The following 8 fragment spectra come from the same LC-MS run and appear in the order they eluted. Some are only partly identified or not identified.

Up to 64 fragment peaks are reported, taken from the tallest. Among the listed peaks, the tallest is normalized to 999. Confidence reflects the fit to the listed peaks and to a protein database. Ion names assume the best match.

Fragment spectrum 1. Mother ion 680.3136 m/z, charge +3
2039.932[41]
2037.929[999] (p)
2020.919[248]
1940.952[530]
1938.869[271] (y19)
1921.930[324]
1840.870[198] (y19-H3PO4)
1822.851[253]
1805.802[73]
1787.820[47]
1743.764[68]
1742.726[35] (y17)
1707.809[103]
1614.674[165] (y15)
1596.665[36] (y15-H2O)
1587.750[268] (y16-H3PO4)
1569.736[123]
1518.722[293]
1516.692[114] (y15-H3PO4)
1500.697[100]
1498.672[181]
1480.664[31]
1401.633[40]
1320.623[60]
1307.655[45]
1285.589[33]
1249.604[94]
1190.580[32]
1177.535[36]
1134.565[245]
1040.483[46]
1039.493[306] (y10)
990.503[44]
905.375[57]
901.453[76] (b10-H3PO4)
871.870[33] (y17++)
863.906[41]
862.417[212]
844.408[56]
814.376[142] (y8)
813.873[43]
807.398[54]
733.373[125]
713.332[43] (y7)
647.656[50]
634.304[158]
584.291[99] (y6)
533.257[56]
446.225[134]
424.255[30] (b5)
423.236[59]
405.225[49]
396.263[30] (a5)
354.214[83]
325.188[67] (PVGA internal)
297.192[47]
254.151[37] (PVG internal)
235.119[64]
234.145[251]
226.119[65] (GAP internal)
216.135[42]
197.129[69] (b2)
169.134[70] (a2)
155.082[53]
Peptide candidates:
#1 VPVGAPHSSS[+79.9663]PQTEHSAGGR as its M+1 isotope (55%)
#2 VPVGAPHS[+79.9663]SSPQTEHSAGGR as its M+1 isotope (20%)
#3 VPVGAPHSS[+79.9663]SPQTEHSAGGR as its M+1 isotope (15%)
These differ only in where the modification sits.

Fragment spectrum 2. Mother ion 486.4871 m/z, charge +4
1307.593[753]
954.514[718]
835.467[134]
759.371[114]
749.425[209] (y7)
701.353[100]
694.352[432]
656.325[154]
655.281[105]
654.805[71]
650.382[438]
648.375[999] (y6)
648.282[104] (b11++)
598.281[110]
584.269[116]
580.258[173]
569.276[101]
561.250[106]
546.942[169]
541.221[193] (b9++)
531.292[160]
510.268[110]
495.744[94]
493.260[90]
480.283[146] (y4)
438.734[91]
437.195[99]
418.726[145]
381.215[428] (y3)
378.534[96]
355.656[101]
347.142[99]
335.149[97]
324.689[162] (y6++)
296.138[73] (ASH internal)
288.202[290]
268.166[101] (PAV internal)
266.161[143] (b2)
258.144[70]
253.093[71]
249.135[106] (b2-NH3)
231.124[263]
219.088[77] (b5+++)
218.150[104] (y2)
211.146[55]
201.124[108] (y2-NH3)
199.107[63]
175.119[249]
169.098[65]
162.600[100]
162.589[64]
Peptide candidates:
#1 KHNN[+0.9840]C[+57.0215]MASHLTPAVYAK (55%)
#2 KHN[+0.9840]NC[+57.0215]MASHLTPAVYAK (40%)
These differ only in where the modification sits.

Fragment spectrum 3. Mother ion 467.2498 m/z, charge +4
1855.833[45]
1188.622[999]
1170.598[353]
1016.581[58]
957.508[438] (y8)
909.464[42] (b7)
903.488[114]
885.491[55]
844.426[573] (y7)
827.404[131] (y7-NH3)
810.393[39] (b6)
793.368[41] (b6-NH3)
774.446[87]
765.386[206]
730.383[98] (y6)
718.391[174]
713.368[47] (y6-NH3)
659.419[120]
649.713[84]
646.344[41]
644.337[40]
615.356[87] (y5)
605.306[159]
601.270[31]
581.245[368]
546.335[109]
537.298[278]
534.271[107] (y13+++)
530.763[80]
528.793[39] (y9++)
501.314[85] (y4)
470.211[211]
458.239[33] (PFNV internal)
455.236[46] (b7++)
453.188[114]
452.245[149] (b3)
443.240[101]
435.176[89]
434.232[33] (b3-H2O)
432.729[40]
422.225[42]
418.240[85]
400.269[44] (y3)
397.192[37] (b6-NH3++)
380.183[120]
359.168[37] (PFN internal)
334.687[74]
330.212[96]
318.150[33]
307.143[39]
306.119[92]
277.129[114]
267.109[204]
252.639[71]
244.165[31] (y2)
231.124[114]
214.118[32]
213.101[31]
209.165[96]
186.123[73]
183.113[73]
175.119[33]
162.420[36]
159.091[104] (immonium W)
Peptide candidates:
#1 KHWPFNVINDNTRPK (99%)
PTMs: none
Monoisotopic mass: 1864.9696 Da

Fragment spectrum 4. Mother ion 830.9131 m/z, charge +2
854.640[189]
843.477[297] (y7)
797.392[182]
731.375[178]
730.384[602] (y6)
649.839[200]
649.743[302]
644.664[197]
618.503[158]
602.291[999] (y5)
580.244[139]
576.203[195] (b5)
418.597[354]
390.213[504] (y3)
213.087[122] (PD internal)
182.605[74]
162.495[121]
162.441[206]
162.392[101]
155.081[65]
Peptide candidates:
#1 DAC[+57.0215]QTIQIKPDWGK as its M+1 isotope (90%)
PTMs: carbamidomethylation on C3
Monoisotopic mass: 1658.8086 Da

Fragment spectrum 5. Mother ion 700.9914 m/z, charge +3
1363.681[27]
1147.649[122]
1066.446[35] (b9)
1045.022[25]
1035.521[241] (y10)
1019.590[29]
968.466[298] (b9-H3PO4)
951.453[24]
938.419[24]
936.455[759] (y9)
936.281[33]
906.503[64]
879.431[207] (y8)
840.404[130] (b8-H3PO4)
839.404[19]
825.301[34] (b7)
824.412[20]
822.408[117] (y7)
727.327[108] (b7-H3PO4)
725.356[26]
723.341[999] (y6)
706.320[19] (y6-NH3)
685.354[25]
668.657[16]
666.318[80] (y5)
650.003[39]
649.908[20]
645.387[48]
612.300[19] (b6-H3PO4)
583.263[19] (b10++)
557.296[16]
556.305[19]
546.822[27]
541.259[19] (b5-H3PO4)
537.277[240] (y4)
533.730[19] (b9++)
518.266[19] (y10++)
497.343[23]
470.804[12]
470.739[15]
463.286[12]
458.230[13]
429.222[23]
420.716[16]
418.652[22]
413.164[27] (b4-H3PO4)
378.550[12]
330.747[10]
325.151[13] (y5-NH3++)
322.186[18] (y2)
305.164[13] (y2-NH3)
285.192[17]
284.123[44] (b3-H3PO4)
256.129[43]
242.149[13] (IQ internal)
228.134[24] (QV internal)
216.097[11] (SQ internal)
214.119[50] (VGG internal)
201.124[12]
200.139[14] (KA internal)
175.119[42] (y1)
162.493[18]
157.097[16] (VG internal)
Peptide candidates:
#1 DS[+79.9663]VEKADIQVGGVGESQFR (99%)
PTMs: phosphorylation on S2
Monoisotopic mass: 2099.9525 Da

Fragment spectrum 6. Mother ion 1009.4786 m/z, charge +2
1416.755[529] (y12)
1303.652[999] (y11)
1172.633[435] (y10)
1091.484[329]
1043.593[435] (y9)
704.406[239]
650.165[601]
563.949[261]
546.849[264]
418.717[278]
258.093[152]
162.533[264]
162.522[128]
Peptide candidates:
#1 N[+0.9840]GGGDAEIMELNQQQTALK (60%)

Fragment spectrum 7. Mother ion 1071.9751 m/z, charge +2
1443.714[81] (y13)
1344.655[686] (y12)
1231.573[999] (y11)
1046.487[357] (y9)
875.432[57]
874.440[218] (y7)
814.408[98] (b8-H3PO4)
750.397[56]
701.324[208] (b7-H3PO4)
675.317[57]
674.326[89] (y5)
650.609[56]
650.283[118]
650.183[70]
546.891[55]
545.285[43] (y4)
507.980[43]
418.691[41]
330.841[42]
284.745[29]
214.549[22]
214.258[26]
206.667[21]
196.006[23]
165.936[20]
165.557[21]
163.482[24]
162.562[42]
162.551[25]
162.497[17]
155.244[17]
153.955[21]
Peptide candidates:
#1 AAS[+79.9663]FDQVLGQGDSIEQNQR (90%)
PTMs: phosphorylation on S3
Monoisotopic mass: 2141.9379 Da

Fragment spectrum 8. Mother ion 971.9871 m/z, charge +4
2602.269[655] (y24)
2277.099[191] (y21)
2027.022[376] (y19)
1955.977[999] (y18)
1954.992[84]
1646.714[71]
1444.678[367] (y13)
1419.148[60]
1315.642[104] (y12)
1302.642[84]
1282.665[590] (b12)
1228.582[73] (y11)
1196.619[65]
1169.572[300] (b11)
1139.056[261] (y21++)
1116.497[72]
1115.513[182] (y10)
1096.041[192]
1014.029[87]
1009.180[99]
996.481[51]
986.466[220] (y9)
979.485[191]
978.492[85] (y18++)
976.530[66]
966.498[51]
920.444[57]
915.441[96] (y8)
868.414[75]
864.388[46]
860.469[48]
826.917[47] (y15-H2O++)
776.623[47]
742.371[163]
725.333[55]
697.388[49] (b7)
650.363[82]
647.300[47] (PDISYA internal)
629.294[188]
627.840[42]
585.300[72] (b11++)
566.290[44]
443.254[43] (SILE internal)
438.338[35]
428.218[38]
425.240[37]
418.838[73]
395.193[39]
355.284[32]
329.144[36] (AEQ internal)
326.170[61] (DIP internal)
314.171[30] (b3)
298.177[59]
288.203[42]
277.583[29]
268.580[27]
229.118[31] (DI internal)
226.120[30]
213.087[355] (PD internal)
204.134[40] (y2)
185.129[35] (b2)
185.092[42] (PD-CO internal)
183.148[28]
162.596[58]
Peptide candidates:
#1 IAEQVGVDKNDIPDISYAPTSILESLEAHMNSLEGK as its M+1 isotope (90%)
PTMs: none
Monoisotopic mass: 3882.9197 Da

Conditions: Species sampled: Carassius carassius. The study asks how protein phosphorylation in the brain and liver of the anoxia-tolerant crucian carp changes during anoxia and reoxygenation. Fish were kept 5 days in normoxia, 5 days in anoxia, or 5 days in anoxia followed by 1 day of reoxygenation, and phosphopeptides were quantified label-free. This deposit holds only brain runs. Conditions of this sample: material: brain; extract: phosphopeptides (TiO2 enrichment). Digestion protease: trypsin. The instrument was Q Exactive.